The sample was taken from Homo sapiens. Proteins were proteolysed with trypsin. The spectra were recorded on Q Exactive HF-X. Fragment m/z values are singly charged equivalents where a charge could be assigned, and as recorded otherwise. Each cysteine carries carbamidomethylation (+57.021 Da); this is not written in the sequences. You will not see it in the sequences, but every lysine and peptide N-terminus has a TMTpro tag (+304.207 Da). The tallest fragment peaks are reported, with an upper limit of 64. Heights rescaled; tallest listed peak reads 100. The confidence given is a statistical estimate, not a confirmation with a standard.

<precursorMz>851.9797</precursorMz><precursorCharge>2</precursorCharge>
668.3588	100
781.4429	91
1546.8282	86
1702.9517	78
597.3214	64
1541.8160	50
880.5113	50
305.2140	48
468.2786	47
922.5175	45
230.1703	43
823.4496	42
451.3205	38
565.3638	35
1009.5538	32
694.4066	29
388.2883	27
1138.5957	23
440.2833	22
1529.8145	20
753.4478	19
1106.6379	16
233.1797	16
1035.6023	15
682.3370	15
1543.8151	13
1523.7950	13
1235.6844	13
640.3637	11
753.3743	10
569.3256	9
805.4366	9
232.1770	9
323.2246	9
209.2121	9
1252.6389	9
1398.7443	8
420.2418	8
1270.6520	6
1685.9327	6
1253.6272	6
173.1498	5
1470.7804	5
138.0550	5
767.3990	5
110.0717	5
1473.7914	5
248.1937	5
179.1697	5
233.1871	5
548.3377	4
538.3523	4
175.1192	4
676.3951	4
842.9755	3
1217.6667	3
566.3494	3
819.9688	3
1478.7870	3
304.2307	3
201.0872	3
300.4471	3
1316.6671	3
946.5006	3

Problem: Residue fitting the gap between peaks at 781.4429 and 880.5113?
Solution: Observed difference: 99.0684. Matching residue: valine (V). Residue mass: 99.0684.

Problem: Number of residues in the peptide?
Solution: Residues: 9.

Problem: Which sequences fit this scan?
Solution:
#1 YEAIVEENK - confident, 99%

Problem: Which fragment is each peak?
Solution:
668.3588  b3
781.4429  b4
1702.9517  precursor
597.3214  b2
880.5113  b5
305.2140  whole tag
468.2786  b1
922.5175  y5
823.4496  y4
451.3205  y1
565.3638  y2
1009.5538  b6
694.4066  y3
1138.5957  b7
440.2833  a1
753.4478  a4
1106.6379  y7
1035.6023  y6
1235.6844  y8
640.3637  a3
569.3256  a2
805.4366  y4-H2O
1252.6389  b8
548.3377  y2-NH3
676.3951  y3-H2O
842.9755  precursor-H2O++
1217.6667  y8-H2O
201.0872  int EA

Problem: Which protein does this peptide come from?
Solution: c-Myc-binding protein (MYCBP, Q99417), residues 76 to 84.

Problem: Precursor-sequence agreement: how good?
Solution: The deviation from the calculated m/z of 851.9790 is +0.8 ppm.